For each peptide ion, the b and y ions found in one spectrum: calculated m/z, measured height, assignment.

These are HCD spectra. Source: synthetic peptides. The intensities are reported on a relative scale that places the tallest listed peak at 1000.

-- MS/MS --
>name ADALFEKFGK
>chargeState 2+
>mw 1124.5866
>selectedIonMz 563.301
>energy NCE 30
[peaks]
mass=147.113;height=140 [y1], mass=187.071;height=290 [b2], mass=258.108;height=550 [b3], mass=371.193;height=80 [b4], mass=378.208;height=30 [y6 2+],
mass=434.750;height=110 [y7 2+], mass=470.269;height=250 [y8 2+], mass=479.298;height=180 [y4], mass=518.261;height=20 [b5], mass=527.782;height=150 [y9 2+],
mass=608.340;height=260 [y5], mass=755.409;height=1000 [y6], mass=868.493;height=320 [y7], mass=939.530;height=260 [y8], mass=1054.557;height=80 [y9]

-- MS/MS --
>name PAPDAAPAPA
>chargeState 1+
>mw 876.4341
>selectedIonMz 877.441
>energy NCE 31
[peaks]
mass=169.097;height=150 [b2], mass=187.108;height=700 [y2], mass=355.198;height=370 [y4], mass=381.177;height=200 [b4], mass=452.214;height=290 [b5],
mass=523.251;height=1000 [b6], mass=620.304;height=110 [b7], mass=691.341;height=220 [b8], mass=709.352;height=230 [y8]

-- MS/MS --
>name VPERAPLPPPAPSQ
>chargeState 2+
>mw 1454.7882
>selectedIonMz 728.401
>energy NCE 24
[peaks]
mass=147.076;height=113 [y1], mass=234.108;height=48 [y2], mass=331.161;height=984 [y3], mass=430.753;height=48 [b8 2+], mass=479.279;height=97 [b9 2+],
mass=482.272;height=32 [b4], mass=499.251;height=81 [y5], mass=527.806;height=65 [b10 2+], mass=553.309;height=48 [b5], mass=563.324;height=161 [b11 2+],
mass=596.304;height=210 [y6], mass=611.851;height=48 [b12 2+], mass=655.367;height=65 [b13 2+], mass=678.867;height=145 [y13 2+], mass=693.357;height=936 [y7],
mass=763.446;height=1000 [b7], mass=860.499;height=145 [b8], mass=903.493;height=32 [y9], mass=957.552;height=48 [b9], mass=974.531;height=16 [y10],
mass=1125.641;height=774 [b11], mass=1259.674;height=16 [y12], mass=1309.726;height=32 [b13]

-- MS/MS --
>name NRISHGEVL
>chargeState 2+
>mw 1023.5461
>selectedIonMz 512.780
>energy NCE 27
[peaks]
mass=132.102;height=20 [y1], mass=231.170;height=80 [y2], mass=271.151;height=10 [b2], mass=304.667;height=30 [b5 2+], mass=333.178;height=60 [b6 2+],
mass=397.699;height=1000 [b7 2+], mass=447.233;height=830 [b8 2+], mass=471.267;height=30 [b4], mass=554.293;height=20 [y5], mass=608.326;height=120 [b5],
mass=641.325;height=10 [y6], mass=665.348;height=30 [b6], mass=794.390;height=140 [b7], mass=893.459;height=20 [b8]

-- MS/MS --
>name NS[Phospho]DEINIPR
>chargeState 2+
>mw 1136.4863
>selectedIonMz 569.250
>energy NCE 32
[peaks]
mass=175.119;height=140 [y1], mass=272.172;height=1000 [y2], mass=282.049;height=50 [b2], mass=385.256;height=250 [y3], mass=499.299;height=980 [y4],
mass=526.118;height=50 [b4], mass=612.383;height=670 [y5], mass=741.425;height=360 [y6], mass=856.452;height=190 [y7]

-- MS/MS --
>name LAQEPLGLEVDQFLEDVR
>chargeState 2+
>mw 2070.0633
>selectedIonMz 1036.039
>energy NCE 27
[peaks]
mass=175.119;height=100 [y1], mass=185.128;height=80 [b2], mass=274.187;height=330 [y2], mass=313.187;height=440 [b3], mass=389.214;height=120 [y3],
mass=442.230;height=540 [b4], mass=518.257;height=140 [y4], mass=539.282;height=70 [b5], mass=631.341;height=130 [y5], mass=652.366;height=140 [b6],
mass=709.388;height=110 [b7], mass=766.901;height=10 [y13 2+], mass=778.409;height=120 [y6], mass=815.428;height=1000 [y14 2+], mass=822.472;height=190 [b8],
mass=879.949;height=100 [y15 2+], mass=906.468;height=150 [y7], mass=943.978;height=80 [y16 2+], mass=951.515;height=80 [b9], mass=979.497;height=20 [y17 2+],
mass=1021.495;height=270 [y8], mass=1050.583;height=60 [b10], mass=1120.563;height=250 [y9], mass=1165.610;height=20 [b11], mass=1249.606;height=400 [y10],
mass=1293.668;height=10 [b12], mass=1362.690;height=140 [y11], mass=1419.711;height=370 [y12], mass=1440.737;height=10 [b13], mass=1532.796;height=70 [y13],
mass=1553.821;height=20 [b14], mass=1629.848;height=800 [y14], mass=1758.891;height=80 [y15]

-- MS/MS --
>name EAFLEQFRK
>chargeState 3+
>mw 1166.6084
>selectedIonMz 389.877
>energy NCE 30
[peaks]
mass=147.113;height=90 [y1], mass=201.087;height=30 [b2], mass=225.645;height=20 [y3 2+], mass=289.674;height=70 [y4 2+], mass=303.214;height=80 [y2],
mass=348.155;height=10 [b3], mass=354.195;height=310 [y5 2+], mass=410.737;height=1000 [y6 2+], mass=450.282;height=240 [y3], mass=484.272;height=370 [y7 2+],
mass=519.790;height=50 [y8 2+], mass=578.341;height=580 [y4], mass=707.383;height=770 [y5], mass=820.468;height=160 [y6]

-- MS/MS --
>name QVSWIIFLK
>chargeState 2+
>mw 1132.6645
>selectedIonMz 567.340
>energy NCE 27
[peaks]
mass=147.113;height=150 [y1], mass=228.134;height=190 [b2], mass=260.197;height=150 [y2], mass=315.166;height=20 [b3], mass=407.265;height=350 [y3],
mass=410.260;height=80 [y6 2+], mass=453.776;height=100 [y7 2+], mass=520.349;height=480 [y4], mass=633.433;height=730 [y5], mass=819.513;height=220 [y6],
mass=906.545;height=1000 [y7], mass=1005.613;height=60 [y8]

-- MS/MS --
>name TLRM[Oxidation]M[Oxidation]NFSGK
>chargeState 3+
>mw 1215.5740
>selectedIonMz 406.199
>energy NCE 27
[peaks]
mass=147.113;height=177 [y1], mass=186.124;height=118 [b3 2+], mass=204.134;height=282 [y2], mass=215.139;height=141 [b2], mass=219.621;height=12 [y4 2+],
mass=259.641;height=59 [b4 2+], mass=291.166;height=541 [y3], mass=333.159;height=47 [b5 2+], mass=371.240;height=71 [b3], mass=390.181;height=59 [b6 2+],
mass=438.235;height=494 [y4], mass=463.715;height=35 [b7 2+], mass=501.728;height=1000 [y8 2+], mass=518.276;height=129 [b4], mass=552.278;height=141 [y5],
mass=558.270;height=494 [y9 2+], mass=665.311;height=59 [b5], mass=699.313;height=24 [y6], mass=779.354;height=71 [b6]

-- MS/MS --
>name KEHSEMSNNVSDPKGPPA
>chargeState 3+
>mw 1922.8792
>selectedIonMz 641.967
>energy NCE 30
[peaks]
mass=187.108;height=150 [y2], mass=258.145;height=20 [b2], mass=283.668;height=50 [y6 2+], mass=284.160;height=160 [y3], mass=341.182;height=120 [y4],
mass=371.663;height=20 [b6 2+], mass=395.204;height=60 [b3], mass=415.179;height=30 [b7 2+], mass=469.277;height=20 [y5], mass=472.201;height=140 [b8 2+],
mass=482.236;height=30 [b4], mass=529.222;height=1000 [b9 2+], mass=566.330;height=940 [y6], mass=578.756;height=420 [b10 2+], mass=611.278;height=50 [b5],
mass=622.272;height=60 [b11 2+], mass=679.786;height=110 [b12 2+], mass=681.357;height=160 [y7], mass=742.319;height=80 [b6], mass=768.389;height=920 [y8],
mass=820.870;height=60 [b15 2+], mass=829.351;height=50 [b7], mass=867.457;height=90 [y9], mass=869.397;height=50 [b16 2+], mass=943.394;height=100 [b8],
mass=981.500;height=20 [y10], mass=1057.437;height=170 [b9], mass=1156.505;height=20 [b10], mass=1358.564;height=20 [b12]

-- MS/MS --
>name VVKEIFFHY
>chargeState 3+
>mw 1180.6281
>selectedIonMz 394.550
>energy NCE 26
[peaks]
mass=182.081;height=180 [y1], mass=199.144;height=130 [b2], mass=307.142;height=110 [y4 2+], mass=319.140;height=430 [y2], mass=327.239;height=30 [b3],
mass=456.282;height=190 [b4], mass=466.208;height=440 [y3], mass=492.253;height=900 [y7 2+], mass=541.787;height=1000 [y8 2+], mass=569.366;height=130 [b5],
mass=613.277;height=490 [y4], mass=726.361;height=210 [y5], mass=855.404;height=710 [y6], mass=863.503;height=20 [b7], mass=983.499;height=60 [y7]

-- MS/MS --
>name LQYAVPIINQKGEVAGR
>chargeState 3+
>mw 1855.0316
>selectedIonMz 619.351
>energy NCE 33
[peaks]
mass=175.119;height=30 [y1], mass=232.140;height=20 [y2], mass=242.150;height=370 [b2], mass=303.178;height=40 [y3], mass=402.246;height=40 [y4],
mass=405.213;height=70 [b3], mass=476.250;height=30 [b4], mass=479.757;height=50 [y9 2+], mass=531.289;height=20 [y5], mass=536.299;height=160 [y10 2+],
mass=588.310;height=190 [y6], mass=592.841;height=50 [y11 2+], mass=641.367;height=1000 [y12 2+], mass=690.902;height=140 [y13 2+], mass=716.405;height=100 [y7],
mass=726.420;height=50 [y14 2+], mass=807.952;height=80 [y15 2+], mass=844.464;height=70 [y8], mass=958.506;height=220 [y9], mass=1071.591;height=130 [y10],
mass=1184.675;height=30 [y11], mass=1281.727;height=240 [y12]

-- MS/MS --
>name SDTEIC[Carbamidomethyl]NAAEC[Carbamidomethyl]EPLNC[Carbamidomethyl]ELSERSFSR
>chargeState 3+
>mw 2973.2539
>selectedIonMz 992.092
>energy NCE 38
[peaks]
mass=175.119;height=515 [y1], mass=203.066;height=505 [b2], mass=262.151;height=182 [y2], mass=304.114;height=525 [b3], mass=326.680;height=51 [y5 2+],
mass=391.201;height=61 [y6 2+], mass=409.219;height=91 [y3], mass=433.157;height=414 [b4], mass=491.259;height=61 [y8 2+], mass=496.251;height=364 [y4],
mass=555.781;height=61 [y9 2+], mass=635.796;height=61 [y10 2+], mass=652.353;height=141 [y5], mass=692.817;height=111 [y11 2+], mass=797.886;height=1000 [y13 2+],
mass=862.407;height=81 [y14 2+], mass=942.422;height=273 [y15 2+], mass=1006.944;height=212 [y16 2+], mass=1042.462;height=283 [y17 2+], mass=1077.981;height=162 [y18 2+],
mass=1135.002;height=162 [y19 2+], mass=1215.018;height=323 [y20 2+], mass=1271.560;height=91 [y21 2+], mass=1594.764;height=51 [y13]

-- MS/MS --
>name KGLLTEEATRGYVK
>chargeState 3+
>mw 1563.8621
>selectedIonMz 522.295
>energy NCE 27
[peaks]
mass=147.113;height=160 [y1], mass=186.124;height=30 [b2], mass=246.181;height=30 [y2], mass=299.208;height=20 [b3], mass=397.730;height=80 [y7 2+],
mass=412.292;height=30 [b4], mass=462.251;height=80 [y8 2+], mass=466.266;height=20 [y4], mass=526.772;height=30 [y9 2+], mass=550.309;height=10 [b10 2+],
mass=577.296;height=150 [y10 2+], mass=578.820;height=20 [b11 2+], mass=633.838;height=200 [y11 2+], mass=642.382;height=30 [b6], mass=660.351;height=240 [b12 2+],
mass=690.380;height=150 [y12 2+], mass=709.886;height=450 [b13 2+], mass=718.891;height=1000 [y13 2+], mass=723.415;height=20 [y6], mass=771.425;height=40 [b7],
mass=794.452;height=20 [y7], mass=923.495;height=20 [y8], mass=1153.585;height=20 [y10]